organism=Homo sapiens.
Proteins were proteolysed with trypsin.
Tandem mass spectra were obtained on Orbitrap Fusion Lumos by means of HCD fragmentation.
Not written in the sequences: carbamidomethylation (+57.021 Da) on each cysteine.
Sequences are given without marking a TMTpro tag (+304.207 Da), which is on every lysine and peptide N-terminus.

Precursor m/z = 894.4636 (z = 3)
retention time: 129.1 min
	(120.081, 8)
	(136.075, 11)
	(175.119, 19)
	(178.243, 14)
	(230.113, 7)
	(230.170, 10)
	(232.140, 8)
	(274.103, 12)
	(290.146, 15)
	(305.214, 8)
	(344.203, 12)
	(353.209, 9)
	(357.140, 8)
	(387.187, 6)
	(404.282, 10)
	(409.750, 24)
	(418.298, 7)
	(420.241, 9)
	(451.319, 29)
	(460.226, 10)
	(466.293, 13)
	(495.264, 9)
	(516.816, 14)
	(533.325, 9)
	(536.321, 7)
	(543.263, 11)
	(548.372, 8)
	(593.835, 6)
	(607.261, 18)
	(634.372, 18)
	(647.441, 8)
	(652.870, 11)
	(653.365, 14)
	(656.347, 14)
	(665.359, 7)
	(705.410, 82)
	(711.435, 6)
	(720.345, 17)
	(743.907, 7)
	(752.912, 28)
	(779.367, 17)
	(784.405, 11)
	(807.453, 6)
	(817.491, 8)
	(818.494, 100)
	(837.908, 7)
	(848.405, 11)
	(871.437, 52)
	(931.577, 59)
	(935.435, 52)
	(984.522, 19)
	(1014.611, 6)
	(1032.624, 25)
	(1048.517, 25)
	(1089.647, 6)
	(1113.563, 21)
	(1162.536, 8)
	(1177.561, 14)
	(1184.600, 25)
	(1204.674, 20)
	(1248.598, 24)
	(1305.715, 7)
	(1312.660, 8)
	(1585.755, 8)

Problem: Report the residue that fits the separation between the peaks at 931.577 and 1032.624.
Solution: The separation is 101.047, consistent with threonine (T) at residue mass 101.048.

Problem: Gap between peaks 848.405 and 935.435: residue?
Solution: A gap of 87.030 fits serine (S), residue mass 87.032.

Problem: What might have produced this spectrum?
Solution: DLTALLTGDTQAEISQIM[Oxidation]NNGR
Match probability: 99%

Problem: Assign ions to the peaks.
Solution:
818.494 → b5
705.410 → b4
931.577 → b6
871.437 → y8-CH4SO
935.435 → y8
1184.600 → y11-CH4SO
1048.517 → y9
1032.624 → b7
1248.598 → y11
1113.563 → y10-CH4SO
1204.674 → b9
984.522 → y9-CH4SO
175.119 → y1
607.261 → y5
634.372 → b3
720.345 → y6
656.347 → y6-CH4SO
1177.561 → y10
274.103 → internal TGD
543.263 → y5-CH4SO
784.405 → y7-CH4SO
848.405 → y7
460.226 → y4
420.241 → b1
533.325 → b2
1585.755 → y15-CH4SO
232.140 → y2
1312.660 → y12-CH4SO
305.214 → whole tag
230.113 → internal TQ
1305.715 → b10
1089.647 → b8
387.187 → internal LTGD
1014.611 → b7-H2O

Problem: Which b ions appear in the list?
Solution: b1, b2, b3, b4, b5, b6, b7, b8, b9 and b10.

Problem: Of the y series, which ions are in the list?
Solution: y1, y2, y4, y5, y6, y7, y8, y9, y10 and y11.